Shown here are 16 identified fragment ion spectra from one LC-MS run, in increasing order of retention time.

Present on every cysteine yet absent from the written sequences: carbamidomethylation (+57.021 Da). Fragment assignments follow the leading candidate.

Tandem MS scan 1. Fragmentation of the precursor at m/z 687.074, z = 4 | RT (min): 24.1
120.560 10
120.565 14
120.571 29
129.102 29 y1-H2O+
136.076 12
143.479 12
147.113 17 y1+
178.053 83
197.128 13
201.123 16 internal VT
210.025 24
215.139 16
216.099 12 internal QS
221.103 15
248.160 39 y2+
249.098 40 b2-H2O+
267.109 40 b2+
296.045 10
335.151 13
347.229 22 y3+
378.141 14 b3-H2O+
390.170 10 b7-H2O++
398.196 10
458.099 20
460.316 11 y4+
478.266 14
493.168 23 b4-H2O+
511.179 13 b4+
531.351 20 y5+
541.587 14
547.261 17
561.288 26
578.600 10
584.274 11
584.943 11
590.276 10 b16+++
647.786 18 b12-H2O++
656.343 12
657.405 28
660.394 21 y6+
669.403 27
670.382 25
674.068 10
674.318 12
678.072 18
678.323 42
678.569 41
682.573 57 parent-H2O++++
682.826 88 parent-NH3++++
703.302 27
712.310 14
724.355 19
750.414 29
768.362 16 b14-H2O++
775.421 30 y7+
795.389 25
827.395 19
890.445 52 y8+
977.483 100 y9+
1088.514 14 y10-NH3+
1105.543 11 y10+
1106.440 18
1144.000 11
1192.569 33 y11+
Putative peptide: EHEDSKAANSKDIQSQSDDEALVTK (confidence 99%)

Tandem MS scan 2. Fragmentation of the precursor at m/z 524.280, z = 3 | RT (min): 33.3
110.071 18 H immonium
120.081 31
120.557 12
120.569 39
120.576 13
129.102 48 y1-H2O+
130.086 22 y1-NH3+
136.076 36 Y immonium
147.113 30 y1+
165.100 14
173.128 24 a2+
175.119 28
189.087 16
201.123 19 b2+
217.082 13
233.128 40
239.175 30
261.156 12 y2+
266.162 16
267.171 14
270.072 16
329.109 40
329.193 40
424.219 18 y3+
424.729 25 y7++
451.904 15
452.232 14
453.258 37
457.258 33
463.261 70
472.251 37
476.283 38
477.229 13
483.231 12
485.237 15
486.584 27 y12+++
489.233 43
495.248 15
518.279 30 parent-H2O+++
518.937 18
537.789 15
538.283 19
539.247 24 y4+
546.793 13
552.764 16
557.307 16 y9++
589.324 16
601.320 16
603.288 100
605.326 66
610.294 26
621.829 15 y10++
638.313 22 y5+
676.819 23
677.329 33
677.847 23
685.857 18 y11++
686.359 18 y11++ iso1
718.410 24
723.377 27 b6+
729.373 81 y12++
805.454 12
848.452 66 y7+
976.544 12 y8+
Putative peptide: LSQEHKPLVDYNK (confidence 99%)

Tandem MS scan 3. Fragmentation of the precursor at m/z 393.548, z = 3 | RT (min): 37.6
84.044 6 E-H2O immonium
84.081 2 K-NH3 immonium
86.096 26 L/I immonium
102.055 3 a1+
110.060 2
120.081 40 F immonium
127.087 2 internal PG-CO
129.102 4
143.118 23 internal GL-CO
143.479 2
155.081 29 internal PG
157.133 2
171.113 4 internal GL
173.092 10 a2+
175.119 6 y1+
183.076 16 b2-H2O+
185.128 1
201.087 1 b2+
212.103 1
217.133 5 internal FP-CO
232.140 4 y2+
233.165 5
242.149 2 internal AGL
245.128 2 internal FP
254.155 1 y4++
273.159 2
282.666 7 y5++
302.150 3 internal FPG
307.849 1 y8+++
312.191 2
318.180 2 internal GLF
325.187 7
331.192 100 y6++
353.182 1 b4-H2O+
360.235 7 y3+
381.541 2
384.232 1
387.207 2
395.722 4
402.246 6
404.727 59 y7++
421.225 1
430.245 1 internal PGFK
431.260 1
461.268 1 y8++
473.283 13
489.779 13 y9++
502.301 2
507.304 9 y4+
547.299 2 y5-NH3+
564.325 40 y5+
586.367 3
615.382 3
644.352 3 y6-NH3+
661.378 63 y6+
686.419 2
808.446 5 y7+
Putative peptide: EAGLFPGFKGR (confidence 99%)

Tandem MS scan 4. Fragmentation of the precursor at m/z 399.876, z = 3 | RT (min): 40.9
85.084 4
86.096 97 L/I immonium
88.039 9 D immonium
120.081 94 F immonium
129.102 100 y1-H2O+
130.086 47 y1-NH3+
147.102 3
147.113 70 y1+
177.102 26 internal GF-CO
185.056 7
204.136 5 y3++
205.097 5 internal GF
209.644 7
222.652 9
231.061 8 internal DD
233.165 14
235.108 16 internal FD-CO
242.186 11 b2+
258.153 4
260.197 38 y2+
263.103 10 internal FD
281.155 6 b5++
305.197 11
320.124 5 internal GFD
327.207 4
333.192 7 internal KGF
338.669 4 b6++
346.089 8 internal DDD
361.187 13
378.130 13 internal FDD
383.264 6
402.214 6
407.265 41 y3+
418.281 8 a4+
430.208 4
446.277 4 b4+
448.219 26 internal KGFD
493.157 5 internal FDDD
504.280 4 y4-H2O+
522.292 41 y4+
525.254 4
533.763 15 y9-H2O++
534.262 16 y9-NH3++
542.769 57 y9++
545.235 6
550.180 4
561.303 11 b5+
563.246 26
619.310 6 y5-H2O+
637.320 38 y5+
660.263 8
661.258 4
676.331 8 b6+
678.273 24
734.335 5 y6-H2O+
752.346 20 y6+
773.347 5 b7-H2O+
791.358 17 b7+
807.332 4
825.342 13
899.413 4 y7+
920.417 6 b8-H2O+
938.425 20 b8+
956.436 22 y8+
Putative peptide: IKGFDDDFIK (confidence 99%)

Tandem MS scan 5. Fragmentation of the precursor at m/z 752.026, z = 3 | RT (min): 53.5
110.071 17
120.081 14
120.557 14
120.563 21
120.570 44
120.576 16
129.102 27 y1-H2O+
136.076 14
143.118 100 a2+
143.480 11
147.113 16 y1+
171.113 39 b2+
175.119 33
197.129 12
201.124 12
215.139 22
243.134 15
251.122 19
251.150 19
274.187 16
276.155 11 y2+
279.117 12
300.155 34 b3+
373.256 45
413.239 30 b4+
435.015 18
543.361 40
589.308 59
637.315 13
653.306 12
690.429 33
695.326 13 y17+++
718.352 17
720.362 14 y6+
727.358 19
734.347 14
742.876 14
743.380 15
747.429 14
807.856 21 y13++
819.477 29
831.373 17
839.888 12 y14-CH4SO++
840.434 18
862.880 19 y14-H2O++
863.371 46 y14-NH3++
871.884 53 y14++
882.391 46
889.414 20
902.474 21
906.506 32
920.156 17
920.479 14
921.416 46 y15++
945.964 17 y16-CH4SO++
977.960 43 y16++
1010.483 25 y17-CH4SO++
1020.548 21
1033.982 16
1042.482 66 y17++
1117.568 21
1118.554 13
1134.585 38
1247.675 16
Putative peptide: AVELVQM(+15.99)DEDKLM(+15.99)EAMIEK (confidence 90%) or AVELVQM(+15.99)DEDKLMEAM(+15.99)IEK (confidence 5%)
Localization is not certain.

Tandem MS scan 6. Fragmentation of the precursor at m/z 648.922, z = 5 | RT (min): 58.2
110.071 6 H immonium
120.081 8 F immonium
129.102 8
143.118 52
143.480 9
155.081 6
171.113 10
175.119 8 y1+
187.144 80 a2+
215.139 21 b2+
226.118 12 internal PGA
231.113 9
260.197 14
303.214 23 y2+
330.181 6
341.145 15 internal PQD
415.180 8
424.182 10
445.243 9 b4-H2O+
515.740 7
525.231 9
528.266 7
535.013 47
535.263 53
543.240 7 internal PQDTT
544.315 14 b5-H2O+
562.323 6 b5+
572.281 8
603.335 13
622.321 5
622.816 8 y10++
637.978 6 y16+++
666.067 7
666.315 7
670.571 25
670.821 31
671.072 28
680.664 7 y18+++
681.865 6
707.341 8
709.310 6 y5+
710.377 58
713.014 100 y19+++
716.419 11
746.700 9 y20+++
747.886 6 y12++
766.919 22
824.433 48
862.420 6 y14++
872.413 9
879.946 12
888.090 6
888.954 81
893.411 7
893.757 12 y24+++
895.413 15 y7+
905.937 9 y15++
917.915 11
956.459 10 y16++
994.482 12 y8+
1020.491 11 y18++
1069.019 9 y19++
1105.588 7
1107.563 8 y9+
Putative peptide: TIFTVPQDTTPGATSNDLHHLVSVMCDKR (confidence 99%)
Another precursor seems to contribute: GIEDLGEKFNQLDLDLK [z=3] - b2+ 171.113, y2+ 260.197, b4+ 415.180, b5+ 528.266, y5+ 603.335, y6+ 716.419, y9+ 1105.588

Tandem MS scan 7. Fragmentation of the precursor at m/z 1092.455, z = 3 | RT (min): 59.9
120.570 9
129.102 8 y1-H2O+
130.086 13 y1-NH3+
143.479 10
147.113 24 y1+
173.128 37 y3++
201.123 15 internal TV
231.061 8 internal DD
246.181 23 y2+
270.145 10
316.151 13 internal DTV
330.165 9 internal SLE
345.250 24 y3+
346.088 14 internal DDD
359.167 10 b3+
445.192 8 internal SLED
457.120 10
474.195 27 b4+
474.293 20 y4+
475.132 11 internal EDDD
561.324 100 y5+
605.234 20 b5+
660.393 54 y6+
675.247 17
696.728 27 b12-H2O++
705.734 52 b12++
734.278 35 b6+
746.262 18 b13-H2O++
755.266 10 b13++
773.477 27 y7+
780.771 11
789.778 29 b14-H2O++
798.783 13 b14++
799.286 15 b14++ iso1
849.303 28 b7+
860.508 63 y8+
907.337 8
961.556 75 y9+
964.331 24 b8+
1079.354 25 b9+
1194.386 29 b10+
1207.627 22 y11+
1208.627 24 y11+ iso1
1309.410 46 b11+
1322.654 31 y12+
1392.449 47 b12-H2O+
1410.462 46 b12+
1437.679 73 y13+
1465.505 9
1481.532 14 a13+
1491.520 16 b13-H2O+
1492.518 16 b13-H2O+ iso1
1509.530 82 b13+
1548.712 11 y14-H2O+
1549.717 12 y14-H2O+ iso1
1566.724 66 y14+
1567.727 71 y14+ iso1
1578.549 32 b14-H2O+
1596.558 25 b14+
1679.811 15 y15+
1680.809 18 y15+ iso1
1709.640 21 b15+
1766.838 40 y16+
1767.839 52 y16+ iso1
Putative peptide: RSDDMEDDDDDTVSLEDDDMTSLVSEVVK (confidence 99%)

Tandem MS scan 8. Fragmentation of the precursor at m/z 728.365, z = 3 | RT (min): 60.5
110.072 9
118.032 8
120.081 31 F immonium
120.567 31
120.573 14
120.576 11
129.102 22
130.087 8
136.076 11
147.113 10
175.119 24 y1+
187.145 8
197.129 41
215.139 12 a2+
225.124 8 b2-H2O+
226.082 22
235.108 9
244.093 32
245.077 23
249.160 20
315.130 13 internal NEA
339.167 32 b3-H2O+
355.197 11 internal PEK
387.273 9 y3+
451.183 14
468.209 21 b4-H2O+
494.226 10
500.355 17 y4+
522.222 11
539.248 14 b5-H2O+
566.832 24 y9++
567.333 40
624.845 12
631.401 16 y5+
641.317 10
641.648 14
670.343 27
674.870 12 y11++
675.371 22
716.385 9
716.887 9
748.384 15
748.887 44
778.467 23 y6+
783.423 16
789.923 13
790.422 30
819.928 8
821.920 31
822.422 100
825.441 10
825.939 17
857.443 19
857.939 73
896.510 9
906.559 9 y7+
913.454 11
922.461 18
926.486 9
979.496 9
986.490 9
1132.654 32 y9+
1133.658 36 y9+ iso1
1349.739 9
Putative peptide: EINEAFMTDPEKFMLLVR (confidence 90%)

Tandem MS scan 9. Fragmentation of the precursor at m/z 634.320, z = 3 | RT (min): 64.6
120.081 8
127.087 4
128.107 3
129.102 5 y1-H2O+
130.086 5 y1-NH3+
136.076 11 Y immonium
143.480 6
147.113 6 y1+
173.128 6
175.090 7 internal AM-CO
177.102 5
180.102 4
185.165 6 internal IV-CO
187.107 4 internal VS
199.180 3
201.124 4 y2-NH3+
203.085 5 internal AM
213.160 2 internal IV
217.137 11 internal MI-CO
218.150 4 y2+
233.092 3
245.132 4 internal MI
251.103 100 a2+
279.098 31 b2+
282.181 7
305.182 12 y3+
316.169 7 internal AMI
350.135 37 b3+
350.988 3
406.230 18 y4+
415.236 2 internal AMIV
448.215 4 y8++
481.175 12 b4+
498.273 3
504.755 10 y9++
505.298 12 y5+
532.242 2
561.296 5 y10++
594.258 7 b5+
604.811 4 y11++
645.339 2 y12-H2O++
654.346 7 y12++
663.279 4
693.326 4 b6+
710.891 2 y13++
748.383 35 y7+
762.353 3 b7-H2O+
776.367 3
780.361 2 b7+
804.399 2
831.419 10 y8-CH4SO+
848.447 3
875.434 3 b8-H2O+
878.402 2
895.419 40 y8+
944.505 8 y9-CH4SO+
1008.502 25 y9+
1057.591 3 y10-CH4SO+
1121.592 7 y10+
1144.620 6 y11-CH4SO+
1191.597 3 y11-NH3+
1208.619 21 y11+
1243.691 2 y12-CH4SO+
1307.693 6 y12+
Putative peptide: DYAMIVSLLM(+15.99)NEVTSAK (confidence 99%)

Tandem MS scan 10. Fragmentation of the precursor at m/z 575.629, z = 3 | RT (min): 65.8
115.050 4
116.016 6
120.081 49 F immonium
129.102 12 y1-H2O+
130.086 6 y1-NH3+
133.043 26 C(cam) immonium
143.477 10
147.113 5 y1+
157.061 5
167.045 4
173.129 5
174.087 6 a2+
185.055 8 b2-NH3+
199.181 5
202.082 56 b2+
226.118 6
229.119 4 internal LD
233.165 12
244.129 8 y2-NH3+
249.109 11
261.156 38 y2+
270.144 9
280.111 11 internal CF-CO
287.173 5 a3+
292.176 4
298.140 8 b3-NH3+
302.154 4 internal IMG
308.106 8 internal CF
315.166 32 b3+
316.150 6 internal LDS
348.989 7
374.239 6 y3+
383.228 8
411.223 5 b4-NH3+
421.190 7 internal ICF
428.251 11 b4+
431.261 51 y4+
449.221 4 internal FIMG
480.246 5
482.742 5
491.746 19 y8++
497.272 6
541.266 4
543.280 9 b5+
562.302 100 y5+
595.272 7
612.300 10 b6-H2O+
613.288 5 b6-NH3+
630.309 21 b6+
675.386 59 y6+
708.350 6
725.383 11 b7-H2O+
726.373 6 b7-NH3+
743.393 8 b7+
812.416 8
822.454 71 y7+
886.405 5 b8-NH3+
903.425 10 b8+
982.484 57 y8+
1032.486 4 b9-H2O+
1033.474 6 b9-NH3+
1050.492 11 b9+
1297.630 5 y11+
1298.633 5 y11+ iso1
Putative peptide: SNILDSICFIMGINK (confidence 99%)

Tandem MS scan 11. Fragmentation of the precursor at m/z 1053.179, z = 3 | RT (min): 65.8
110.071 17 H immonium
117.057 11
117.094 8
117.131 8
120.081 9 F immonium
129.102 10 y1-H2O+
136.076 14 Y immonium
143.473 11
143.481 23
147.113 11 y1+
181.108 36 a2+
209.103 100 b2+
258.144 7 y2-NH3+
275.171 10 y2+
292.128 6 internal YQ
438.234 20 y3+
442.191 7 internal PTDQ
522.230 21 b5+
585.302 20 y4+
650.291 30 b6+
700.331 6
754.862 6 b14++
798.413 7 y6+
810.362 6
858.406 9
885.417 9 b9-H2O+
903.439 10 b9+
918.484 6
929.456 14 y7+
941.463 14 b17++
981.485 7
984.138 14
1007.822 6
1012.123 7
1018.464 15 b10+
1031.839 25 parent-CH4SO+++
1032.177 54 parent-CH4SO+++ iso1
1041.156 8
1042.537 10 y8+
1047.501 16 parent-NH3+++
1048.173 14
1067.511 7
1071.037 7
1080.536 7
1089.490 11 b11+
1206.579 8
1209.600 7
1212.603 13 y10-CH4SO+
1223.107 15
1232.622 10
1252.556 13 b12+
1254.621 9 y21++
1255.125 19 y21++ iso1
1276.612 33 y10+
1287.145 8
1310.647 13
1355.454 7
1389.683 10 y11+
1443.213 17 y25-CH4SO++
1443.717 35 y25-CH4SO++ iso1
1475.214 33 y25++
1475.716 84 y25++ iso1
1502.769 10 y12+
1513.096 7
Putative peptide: HAPTDQPGVDAYKQM(+15.99)LISM(+15.99)LMNVFYQK (confidence 99%)

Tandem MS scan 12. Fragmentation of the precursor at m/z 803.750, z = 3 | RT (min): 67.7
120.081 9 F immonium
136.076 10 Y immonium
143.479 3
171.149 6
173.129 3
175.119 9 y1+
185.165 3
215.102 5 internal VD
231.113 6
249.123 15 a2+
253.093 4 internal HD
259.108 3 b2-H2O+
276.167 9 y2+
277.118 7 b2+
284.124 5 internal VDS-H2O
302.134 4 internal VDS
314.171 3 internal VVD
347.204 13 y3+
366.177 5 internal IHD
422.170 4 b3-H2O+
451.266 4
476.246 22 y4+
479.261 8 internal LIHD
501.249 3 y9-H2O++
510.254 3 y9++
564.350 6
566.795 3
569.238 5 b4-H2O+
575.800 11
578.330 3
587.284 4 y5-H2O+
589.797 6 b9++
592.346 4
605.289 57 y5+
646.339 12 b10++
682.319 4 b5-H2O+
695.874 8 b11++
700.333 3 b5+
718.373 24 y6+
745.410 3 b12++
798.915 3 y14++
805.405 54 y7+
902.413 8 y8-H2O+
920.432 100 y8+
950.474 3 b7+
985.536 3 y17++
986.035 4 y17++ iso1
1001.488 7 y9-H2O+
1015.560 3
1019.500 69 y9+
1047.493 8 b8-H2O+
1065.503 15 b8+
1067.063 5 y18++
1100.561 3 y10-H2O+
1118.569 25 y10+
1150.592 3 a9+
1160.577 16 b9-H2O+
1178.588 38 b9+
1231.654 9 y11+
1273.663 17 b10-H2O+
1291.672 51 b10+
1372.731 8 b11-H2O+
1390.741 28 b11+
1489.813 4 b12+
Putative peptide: EFYFLIHDILVVDSLEEATR (confidence 99%)

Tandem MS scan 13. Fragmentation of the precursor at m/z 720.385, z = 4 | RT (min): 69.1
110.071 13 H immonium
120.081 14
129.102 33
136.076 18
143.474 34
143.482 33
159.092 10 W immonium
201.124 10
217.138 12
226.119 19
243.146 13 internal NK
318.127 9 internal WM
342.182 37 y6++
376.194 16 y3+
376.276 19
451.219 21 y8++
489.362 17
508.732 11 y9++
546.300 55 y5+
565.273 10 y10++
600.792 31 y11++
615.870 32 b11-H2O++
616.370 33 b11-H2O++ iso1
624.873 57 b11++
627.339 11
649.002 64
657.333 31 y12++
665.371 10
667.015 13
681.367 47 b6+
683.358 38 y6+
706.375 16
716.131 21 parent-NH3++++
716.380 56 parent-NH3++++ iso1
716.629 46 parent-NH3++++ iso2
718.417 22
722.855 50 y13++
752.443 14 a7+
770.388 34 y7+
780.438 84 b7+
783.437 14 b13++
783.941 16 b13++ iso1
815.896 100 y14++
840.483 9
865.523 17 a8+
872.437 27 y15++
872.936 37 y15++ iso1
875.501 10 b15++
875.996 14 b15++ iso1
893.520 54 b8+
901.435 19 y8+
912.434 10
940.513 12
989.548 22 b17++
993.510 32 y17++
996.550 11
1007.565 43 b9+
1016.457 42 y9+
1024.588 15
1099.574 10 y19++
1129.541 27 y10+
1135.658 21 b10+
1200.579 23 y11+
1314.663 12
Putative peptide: RPIEANVINKLWMIALDMSHGINSR (confidence 99%)

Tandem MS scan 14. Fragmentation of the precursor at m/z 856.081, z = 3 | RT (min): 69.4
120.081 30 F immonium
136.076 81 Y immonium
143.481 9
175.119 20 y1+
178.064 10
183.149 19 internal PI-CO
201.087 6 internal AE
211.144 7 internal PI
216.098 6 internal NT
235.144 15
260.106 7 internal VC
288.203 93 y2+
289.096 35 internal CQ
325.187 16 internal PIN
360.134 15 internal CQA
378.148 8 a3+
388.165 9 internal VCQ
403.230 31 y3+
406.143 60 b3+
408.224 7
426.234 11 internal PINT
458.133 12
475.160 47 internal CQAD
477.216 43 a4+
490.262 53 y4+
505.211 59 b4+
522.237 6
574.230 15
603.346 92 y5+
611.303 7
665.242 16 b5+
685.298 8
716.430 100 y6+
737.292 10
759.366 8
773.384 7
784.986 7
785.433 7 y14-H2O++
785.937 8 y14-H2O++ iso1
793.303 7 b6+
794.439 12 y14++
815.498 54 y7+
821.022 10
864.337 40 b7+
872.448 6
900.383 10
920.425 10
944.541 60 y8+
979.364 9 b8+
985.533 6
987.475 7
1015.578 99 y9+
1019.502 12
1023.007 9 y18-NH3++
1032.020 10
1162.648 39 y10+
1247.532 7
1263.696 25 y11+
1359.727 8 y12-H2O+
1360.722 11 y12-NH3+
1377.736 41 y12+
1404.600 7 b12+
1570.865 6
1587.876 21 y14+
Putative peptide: (-17.03)-QMYVCQADPINTFAEVLISDLR (confidence 99%)

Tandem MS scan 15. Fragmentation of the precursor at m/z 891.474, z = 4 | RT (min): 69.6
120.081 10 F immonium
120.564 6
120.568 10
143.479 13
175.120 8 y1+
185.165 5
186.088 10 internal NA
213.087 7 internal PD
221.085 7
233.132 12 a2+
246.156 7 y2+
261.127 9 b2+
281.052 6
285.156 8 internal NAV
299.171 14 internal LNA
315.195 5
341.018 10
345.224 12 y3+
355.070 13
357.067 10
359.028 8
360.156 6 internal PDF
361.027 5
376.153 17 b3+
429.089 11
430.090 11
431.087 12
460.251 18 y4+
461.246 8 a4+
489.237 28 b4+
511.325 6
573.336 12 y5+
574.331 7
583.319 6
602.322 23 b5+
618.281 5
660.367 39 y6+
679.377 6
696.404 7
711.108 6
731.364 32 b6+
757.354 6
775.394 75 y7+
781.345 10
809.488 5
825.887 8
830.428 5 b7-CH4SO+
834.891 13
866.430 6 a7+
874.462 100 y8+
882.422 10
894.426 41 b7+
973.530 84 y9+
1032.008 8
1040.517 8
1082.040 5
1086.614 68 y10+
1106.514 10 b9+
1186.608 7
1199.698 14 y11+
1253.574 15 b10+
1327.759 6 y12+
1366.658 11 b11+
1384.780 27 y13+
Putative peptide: M(+15.99)IDLIEYPDFISNTILNAVGQILVVDSLDVAR (confidence 99%)

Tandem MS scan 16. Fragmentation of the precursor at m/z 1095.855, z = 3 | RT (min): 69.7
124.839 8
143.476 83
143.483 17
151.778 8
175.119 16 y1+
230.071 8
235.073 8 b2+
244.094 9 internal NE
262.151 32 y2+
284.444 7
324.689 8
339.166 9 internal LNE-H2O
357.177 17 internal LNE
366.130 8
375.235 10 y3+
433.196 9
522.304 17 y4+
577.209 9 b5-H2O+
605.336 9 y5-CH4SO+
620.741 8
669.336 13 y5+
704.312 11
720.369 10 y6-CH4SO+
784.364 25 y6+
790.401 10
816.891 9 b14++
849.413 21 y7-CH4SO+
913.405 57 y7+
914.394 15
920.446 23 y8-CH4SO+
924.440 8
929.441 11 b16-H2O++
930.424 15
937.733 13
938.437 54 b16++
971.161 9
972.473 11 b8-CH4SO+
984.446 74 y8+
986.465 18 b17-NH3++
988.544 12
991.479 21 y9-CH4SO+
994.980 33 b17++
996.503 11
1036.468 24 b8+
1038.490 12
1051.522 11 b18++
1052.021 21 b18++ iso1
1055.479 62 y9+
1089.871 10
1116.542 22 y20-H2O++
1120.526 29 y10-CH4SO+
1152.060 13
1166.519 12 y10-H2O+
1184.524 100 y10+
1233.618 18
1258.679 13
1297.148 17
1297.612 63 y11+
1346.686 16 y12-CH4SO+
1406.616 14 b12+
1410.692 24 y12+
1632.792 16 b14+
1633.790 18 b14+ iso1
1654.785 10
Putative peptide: SM(+15.99)CSLVWRPSADILNELIEAAEDM(+15.99)FISR (confidence 99%)

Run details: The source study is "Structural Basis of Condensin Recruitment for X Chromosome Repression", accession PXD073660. The sample was sourced from Caenorhabditis elegans. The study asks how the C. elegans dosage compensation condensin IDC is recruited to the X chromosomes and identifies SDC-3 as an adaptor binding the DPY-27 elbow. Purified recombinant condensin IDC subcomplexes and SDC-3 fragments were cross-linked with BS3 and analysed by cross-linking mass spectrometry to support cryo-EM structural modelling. Recombinant proteins cross-linked with 0.5 mM BS3, cross-linked bands excised from SDS-PAGE, in-gel trypsin digest; Vanquish Neo with 50 cm µPAC Neo column, 60 min gradient; Orbitrap Ascend DDA, stepped HCD. Recorded for this sample: treatment: BS3 cross-linking; dose: 0.5 mM BS3; extract: in-gel trypsin digest of cross-linked bands. Enzyme used for proteolysis: trypsin. The spectra were recorded on Orbitrap Ascend.